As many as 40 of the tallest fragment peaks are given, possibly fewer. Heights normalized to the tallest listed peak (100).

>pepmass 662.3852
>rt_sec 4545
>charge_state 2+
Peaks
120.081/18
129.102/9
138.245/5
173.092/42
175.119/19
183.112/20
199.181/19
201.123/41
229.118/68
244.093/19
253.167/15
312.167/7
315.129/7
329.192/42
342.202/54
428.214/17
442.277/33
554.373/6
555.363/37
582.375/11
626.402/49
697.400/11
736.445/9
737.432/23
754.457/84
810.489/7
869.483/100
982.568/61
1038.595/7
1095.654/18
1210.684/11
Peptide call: IDILDQALLRPG (secure)
Error: +0.0 ppm; Measured neutral mass: 1322.756 Da
Marked peaks: y2 (173.092), y3 (329.192), y4 (442.277), y5 (555.363), y6 (626.402), y7 (754.457), y8 (869.483), y9 (982.568), y10 (1095.654), y11 (1210.684), b2 (229.118), b3 (342.202), y3-NH3 (312.167), y7-NH3 (737.432), a2 (201.123), internal DQ (244.093), internal DQA (315.129), internal LDQA (428.214)

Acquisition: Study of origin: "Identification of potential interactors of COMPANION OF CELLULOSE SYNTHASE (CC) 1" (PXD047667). Species of origin: Arabidopsis thaliana. Experimental condition: material: seedlings; time: 10 days growth; medium: liquid half-strength Murashige and Skoog with 1% sucrose; extract: microsomal fraction, anti-GFP immunoprecipitation. Proteins were subjected to digestion with trypsin. Instrument and fragmentation method: Q Exactive HF, HCD.